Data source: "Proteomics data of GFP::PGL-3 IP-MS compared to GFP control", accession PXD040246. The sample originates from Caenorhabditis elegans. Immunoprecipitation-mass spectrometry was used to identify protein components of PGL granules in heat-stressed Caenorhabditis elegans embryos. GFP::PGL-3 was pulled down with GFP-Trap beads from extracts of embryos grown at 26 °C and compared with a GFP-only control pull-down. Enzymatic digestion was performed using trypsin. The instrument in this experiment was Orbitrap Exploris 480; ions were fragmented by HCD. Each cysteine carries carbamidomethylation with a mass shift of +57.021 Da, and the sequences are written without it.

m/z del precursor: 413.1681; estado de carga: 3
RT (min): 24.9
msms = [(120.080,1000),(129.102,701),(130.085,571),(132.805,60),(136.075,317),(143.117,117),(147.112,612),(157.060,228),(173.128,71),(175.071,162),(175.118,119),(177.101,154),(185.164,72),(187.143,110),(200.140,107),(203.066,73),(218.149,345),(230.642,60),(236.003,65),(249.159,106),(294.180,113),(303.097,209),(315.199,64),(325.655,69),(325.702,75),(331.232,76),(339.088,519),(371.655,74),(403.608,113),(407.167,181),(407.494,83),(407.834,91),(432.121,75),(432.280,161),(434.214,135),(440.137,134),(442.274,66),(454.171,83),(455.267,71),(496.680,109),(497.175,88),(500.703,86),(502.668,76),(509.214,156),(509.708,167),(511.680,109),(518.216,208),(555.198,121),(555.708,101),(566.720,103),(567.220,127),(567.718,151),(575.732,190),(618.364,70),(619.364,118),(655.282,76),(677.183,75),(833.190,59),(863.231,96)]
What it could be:
1. SDSSFDETIAK with a calcium ion in place of two protons (+37.947 Da) (unlocalised) - 90%
From protein: Protein disulfide-isomerase 1 (pdi-1, Q17967); Taxon: Caenorhabditis elegans; Precursor neutral mass: 1236.482 Da
Marked peaks:
mz,ion
147.112,y1
218.149,y2
331.232,y3
432.280,y4
518.216,y9^2
575.732,y10^2
203.066,b2
129.102,y1-18
130.085,y1-17
200.140,y2-18
509.214,y9-18^2
509.708,y9-17^2
566.720,y10-18^2
567.220,y10-17^2
175.071,a2
407.167,precursor-18^3
407.494,precursor-17^3
120.080,imm(F)
567.718,y10-17^2+i